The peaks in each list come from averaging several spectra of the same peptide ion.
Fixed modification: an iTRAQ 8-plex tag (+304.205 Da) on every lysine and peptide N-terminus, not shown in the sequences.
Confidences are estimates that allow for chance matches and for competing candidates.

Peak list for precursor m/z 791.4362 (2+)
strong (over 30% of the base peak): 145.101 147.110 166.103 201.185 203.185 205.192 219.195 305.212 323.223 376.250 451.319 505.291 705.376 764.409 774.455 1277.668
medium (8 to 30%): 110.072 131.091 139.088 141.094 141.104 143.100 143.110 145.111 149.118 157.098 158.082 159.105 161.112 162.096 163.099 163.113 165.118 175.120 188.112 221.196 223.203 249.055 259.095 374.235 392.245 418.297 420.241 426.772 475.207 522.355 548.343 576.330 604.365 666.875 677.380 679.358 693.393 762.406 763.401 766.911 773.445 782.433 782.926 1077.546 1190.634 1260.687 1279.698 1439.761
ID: SLTNVNAQFQR
Estimated probability: 0.90
Runners-up: nothing close
Modified residues: only the fixed ones
Elemental formula: C61[13C]7H112N21[15N]O21
Share of listed intensity explained: 9%
From protein: ATP-dependent lipid A-core flippase (msbA, P60752)
Location: 300-310
Order not shown by the fragments: T3-F9
Assignments: 175.12 = y1, 305.21 = intact tag, 392.25 = b1, 782.43 = precursor-H2O++, 782.93 = precursor-NH3++, 1077.55 = y9, 1190.63 = y10, 1279.70 = b9

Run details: The sample material stems from Escherichia coli. Fragmentation | HCD.